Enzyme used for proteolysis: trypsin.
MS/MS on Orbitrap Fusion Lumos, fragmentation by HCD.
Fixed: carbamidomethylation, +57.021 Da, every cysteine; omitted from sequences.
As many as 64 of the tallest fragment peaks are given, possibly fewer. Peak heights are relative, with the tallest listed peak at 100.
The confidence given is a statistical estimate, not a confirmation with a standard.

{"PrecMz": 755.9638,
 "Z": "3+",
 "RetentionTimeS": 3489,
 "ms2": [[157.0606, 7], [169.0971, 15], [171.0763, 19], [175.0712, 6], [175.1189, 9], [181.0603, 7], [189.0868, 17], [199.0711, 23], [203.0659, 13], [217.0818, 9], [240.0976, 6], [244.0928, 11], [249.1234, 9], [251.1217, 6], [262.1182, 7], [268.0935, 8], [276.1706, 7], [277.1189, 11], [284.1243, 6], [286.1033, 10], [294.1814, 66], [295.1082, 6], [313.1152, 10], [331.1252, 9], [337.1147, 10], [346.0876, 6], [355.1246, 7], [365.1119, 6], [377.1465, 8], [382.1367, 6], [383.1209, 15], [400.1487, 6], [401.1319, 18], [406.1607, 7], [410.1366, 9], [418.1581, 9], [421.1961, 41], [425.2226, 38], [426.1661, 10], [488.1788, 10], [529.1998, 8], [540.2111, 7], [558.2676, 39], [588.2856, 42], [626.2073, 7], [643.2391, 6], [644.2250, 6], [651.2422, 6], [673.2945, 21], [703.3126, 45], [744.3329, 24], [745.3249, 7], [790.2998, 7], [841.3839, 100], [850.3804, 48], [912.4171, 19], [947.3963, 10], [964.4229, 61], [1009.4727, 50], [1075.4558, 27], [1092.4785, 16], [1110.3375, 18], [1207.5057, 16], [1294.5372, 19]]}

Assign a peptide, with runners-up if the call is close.
* FEEEDDDDDFPAPADGYYR [0.99]

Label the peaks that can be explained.
y1 = 175.1189, y4 = 558.2676, y5 = 673.2945, y6 = 744.3329, y7 = 841.3839, y7++ = 421.1961, y8 = 912.4171, y9 = 1009.4727, b2 = 277.1189, b3 = 406.1607, b9 = 1110.3375, a2 = 249.1234, int. ADG = 244.0928, int. PAD = 284.1243, int. DDD = 346.0876

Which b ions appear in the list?
b2, b3 and b9.

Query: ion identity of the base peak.
m/z 841.3839: y7, the last 7 residues (PADGYYR), charge 1+.

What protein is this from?
Synaptic vesicle glycoprotein 2A (Sv2a, Q9JIS5), residues 49 to 67.

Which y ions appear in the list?
y1, y4, y5, y6, y7, y8 and y9.